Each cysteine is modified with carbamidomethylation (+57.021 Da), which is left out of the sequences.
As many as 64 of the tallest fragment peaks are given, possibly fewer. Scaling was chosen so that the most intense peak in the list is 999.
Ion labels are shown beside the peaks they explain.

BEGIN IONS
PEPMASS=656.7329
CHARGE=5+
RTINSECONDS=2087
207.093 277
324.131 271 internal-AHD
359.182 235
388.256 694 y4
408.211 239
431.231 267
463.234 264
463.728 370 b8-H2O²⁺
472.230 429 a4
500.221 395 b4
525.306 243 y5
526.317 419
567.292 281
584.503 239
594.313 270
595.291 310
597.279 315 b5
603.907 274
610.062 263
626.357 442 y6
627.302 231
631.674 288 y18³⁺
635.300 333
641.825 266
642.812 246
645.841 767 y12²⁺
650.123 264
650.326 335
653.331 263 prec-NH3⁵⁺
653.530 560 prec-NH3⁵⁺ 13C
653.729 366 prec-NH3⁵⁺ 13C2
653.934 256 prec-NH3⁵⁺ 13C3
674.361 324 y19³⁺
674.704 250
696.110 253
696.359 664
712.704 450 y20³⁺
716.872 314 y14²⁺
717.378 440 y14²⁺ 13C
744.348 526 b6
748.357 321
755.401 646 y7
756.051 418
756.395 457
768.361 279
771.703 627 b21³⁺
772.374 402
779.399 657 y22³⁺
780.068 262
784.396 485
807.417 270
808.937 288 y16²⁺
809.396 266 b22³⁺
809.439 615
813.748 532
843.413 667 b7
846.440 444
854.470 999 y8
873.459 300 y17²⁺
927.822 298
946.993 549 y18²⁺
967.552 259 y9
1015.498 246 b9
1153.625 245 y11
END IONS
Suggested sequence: FTNHPFVTAEN[+0.9840]KFEALAAHDAIVETHGALK 0.80 / FTNHPFVTAENKFEALAAHDAIVETHGALK at M+1 0.15
A deamidated peptide is hard to tell from a heavier isotope of the unmodified one.

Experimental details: The sample was taken from Flavobacterium sp. F52. Sample conditions: strain: DSM2064 (UW101); material: whole cells; medium: minimal A medium with xyloglucan. Cleaved with trypsin. The instrument in this experiment was Orbitrap Fusion.